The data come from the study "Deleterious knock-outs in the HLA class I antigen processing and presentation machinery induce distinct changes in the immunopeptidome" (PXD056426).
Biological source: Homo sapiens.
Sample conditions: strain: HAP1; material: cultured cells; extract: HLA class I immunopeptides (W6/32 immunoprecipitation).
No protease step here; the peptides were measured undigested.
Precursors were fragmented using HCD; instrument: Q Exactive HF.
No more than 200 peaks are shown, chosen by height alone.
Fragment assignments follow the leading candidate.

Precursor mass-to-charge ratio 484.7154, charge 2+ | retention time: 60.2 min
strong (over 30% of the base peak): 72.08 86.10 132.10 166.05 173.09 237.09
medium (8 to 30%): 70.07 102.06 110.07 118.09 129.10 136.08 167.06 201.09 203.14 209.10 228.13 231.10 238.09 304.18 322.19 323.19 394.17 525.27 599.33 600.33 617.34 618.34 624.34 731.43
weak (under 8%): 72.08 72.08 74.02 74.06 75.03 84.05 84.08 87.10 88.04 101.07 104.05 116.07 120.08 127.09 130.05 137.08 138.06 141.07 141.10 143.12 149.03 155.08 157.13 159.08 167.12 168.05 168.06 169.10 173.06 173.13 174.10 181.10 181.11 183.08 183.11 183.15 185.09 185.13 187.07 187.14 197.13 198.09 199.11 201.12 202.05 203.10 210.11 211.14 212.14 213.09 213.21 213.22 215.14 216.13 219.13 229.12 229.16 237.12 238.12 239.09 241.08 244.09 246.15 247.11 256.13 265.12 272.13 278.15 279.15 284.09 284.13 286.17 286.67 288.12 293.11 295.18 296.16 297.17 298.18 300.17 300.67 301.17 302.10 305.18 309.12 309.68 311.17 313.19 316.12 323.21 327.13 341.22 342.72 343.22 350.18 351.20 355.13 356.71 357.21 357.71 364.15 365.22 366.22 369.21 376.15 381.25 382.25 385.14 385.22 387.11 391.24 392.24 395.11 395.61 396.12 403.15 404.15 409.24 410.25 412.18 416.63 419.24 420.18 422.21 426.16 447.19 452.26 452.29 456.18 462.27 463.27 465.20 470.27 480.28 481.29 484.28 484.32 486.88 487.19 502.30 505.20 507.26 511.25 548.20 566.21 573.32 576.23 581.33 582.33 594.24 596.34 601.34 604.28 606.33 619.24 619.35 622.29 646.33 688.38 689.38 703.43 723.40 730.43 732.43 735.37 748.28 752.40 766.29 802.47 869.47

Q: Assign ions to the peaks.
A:
immonium T: 74.06
immonium E-H2O: 84.05
immonium L/I: 86.10
immonium L/I 13C: 87.10
immonium D: 88.04
immonium E: 102.06
y1: 132.10
immonium Y: 136.08
immonium Y 13C: 137.08
a2: 173.09
a2 13C: 174.10
b2-H2O: 183.08
y2-H2O: 185.13
b2: 201.09
y2: 203.14
int(GDA): 244.09
int(EGD-H2O): 284.09
int(TEG): 288.12
int(EGD): 302.10
b3: 364.15
int(TEGD): 403.15
int(TEGD) 13C: 404.15
b4-H2O: 447.19
b4: 465.20
b5-H2O: 576.23
b5: 594.24
b7-H2O: 748.28
b7: 766.29

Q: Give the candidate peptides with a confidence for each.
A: AEYTEGDAL (near certain, 99%)